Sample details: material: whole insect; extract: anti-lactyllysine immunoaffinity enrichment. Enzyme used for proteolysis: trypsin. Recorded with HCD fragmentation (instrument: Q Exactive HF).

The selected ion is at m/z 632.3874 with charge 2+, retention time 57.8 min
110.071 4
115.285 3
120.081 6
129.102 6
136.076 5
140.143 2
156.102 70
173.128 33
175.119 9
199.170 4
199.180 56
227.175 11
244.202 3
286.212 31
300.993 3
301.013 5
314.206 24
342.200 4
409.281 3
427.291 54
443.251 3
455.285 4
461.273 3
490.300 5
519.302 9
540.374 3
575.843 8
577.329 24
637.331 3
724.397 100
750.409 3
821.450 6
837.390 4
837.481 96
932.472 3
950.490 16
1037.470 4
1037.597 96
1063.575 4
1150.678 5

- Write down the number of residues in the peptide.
  The peptide has 10 residues.

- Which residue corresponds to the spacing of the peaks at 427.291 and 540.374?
  They sit 113.083 apart, and that matches leucine or isoleucine (L/I) (residue mass 113.084).

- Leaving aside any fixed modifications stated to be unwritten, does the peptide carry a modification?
  Yes, record lactylation on K3.

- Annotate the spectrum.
  175.119	y1
490.300	y4
577.329	y5
724.397	y6
837.481	y7
1037.597	y8
519.302	y8++
1150.678	y9
575.843	y9++
227.175	b2
427.291	b3
540.374	b4
409.281	b3-H2O
199.180	a2
286.212	internal IK(+72.02)-CO
314.206	internal IK(+72.02)
461.273	internal K(+72.02)IF
120.081	immonium F

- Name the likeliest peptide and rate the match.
  IIK(+72.02)IFSTTLR - good, 90%

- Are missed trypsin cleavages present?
  No site was missed.